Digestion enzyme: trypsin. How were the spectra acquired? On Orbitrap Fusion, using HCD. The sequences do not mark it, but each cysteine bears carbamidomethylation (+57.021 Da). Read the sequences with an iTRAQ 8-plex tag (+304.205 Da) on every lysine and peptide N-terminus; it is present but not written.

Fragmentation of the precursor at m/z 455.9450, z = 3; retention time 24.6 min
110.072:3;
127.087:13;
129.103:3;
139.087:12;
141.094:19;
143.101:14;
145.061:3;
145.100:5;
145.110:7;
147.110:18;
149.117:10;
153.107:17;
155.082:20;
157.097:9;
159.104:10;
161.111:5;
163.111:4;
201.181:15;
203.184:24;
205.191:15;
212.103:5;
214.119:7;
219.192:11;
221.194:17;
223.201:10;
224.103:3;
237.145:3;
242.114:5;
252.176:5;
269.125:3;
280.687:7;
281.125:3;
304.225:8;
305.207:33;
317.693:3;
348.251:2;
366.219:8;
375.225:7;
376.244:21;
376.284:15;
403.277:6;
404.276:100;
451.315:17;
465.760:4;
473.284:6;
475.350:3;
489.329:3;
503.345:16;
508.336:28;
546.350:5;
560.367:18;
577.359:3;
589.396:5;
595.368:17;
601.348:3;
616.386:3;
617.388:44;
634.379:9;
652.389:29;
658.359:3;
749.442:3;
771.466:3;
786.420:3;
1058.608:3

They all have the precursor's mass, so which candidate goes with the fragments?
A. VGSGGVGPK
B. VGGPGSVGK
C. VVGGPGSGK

Best fit: C
Matched b and y ions: 2 for A, 3 for B and 11 for C.

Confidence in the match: 0.99
Annotated peaks:
451.32: y1
508.34: y2
595.37: y3
652.39: y4
749.44: y5
375.23: y5^2
404.28: b1
503.35: b2
560.37: b3
617.39: b4
771.47: b6
577.36: y3-H2O
634.38: y4-H2O
317.69: y4-H2O^2
366.22: y5-H2O^2
376.28: a1
475.35: a2
589.40: a4
127.09: int GP-CO
129.10: int VG-CO
145.06: int GS
155.08: int GP
157.10: int VG
212.10: int GGP
269.13: int GGPG